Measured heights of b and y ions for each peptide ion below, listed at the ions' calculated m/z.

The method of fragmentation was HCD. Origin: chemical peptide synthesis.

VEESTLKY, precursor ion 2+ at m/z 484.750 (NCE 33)
182.081 24 y1
229.118 100 b2
310.176 98 y2
358.161 10 b3
423.260 20 y3
524.308 16 y4
611.340 36 y5
659.325 2 b6
740.383 85 y6
869.425 73 y7

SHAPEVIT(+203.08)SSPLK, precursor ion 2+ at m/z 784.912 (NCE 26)
147.113 2 y1
225.098 66 b2
296.135 100 b3
357.250 3 y3
444.282 1 y4
522.231 2 b5
531.314 2 y5
621.299 4 b6
637.348 1 y10 2+
672.866 3 y11 2+
734.383 4 b7
741.396 4 y12 2+
835.441 4 y6
948.525 3 y7
1047.593 2 y8
1176.636 2 y9
1273.689 66 y10
1344.726 23 y11

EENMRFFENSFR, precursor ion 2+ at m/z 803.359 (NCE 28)
175.119 47 y1
259.092 5 b2
322.187 9 y2
373.135 9 b3
409.219 7 y3
523.262 67 y4
551.775 8 y8 2+
617.295 12 y9 2+
652.305 19 y5
660.277 11 b5
674.317 100 y10 2+
738.838 95 y11 2+
799.373 33 y6
946.442 68 y7
1083.456 54 b8
1284.531 26 b10
1431.600 22 b11

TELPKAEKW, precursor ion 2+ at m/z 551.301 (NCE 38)
205.097 10 y1
231.098 100 b2
331.187 1 y5 2+
333.192 12 y2
344.182 4 b3
379.713 17 y6 2+
436.255 5 y7 2+
462.235 5 y3
533.272 11 y4
640.366 4 b6
661.367 10 y5
758.420 43 y6
769.409 3 b7
871.504 10 y7
897.504 1 b8